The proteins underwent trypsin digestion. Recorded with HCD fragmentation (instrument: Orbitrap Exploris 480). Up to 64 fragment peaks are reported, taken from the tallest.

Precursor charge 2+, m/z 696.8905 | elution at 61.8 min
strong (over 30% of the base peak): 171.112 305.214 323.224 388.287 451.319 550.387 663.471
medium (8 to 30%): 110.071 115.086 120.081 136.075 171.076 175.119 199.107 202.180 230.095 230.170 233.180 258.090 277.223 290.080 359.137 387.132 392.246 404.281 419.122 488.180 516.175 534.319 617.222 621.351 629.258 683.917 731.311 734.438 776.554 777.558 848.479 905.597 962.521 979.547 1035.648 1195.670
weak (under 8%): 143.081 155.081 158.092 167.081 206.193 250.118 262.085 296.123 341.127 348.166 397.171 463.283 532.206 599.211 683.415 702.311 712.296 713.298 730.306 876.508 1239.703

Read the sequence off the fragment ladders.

The precursor sits at m/z 696.8905 with charge 2+, so the neutral mass is 1391.766 Da.

y series from the C-terminal end, starting value H2O + H+ (19.018):
y1 451.319: +432.301 = K(+304.21)
y2 550.387: +99.068 = V
y3 663.471: +113.084 = L/I
y4 776.554: +113.083 = L/I
y5 905.597: +129.043 = E
Taking the last y ion from MH+ leaves 487.18 = a gap that this step does not resolve

The b ladder begins at 1.007 (a proton) and is read from the N-terminus:
b2 199.107: +198.100 = a mass that would fit P + T
b3 359.137: +160.030 = C(+57.02)
b4 488.180: +129.043 = E
b5 617.222: +129.042 = E
b6 730.306: +113.084 = L/I
Delta mass, final b ion to full peptide (MH+ minus water): 644.46 = a gap that this step does not resolve

These singly charged ions give only part of the sequence: [198.100]C(+57.02)EELLVK(+304.21). Each L may be isoleucine.

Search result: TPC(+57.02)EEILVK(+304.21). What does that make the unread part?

198.100 = TP (calculated 198.100)
The peptide's calculated mass is 1391.765 Da.

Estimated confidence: 99%
Labelled peaks: y1 = 451.32 | y2 = 550.39 | y3 = 663.47 | y4 = 776.55 | y5 = 905.60 | b2 = 199.11 | b3 = 359.14 | b4 = 488.18 | b5 = 617.22 | b6 = 730.31 | b3-H2O = 341.13 | b5-H2O = 599.21 | b6-H2O = 712.30 | a2 = 171.11 | a6 = 702.31 | internal PC(+57.02)E = 387.13 | internal C(+57.02)EE = 419.12 | internal PC(+57.02)EE = 516.18 | internal C(+57.02)EEI = 532.21 | internal PC(+57.02)EEI = 629.26 | tag ion = 305.21